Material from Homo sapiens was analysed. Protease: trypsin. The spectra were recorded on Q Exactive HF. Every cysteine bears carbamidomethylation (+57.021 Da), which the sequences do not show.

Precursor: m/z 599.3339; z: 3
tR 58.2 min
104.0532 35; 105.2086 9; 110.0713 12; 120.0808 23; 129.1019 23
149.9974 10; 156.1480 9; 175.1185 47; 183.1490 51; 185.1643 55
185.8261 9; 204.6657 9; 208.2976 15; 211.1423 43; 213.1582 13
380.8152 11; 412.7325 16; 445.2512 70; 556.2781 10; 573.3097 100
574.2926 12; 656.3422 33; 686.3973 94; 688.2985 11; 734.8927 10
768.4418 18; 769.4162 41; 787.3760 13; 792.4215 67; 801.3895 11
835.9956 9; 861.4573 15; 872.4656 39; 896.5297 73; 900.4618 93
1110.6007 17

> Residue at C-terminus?
R, arginine.

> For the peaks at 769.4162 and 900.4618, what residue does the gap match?
The gap amounts to 131.0456; the matching residue is methionine (M) at residue mass 131.0405.

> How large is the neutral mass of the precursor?
Applying (m/z − 1.00728) × 3 yields 1794.980 Da.

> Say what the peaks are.
y1 = 175.1185; y4 = 445.2512; y5 = 573.3097; y6 = 686.3973; y8 = 896.5297; y13 2+ = 734.8927; y14 2+ = 792.4215; b2 = 213.1582; b6 = 656.3422; b7 = 769.4162; b8 = 900.4618; b10 = 1110.6007; y5-NH3 = 556.2781; a2 = 185.1643; a8 = 872.4656; PL-CO internal = 183.1490; PL internal = 211.1423; imm M = 104.0532

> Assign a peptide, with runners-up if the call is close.
VIDGRDLMPLLQGNVR (very strong, 99%)

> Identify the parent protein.
Arylsulfatase F (ARSF, P54793), residues 423 to 438.

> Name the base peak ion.
Peak m/z 573.3097 -> y5: the last 5 residues (QGNVR), charge 1+.

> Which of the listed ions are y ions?
y1, y4, y5, y6, y8, y13 and y14.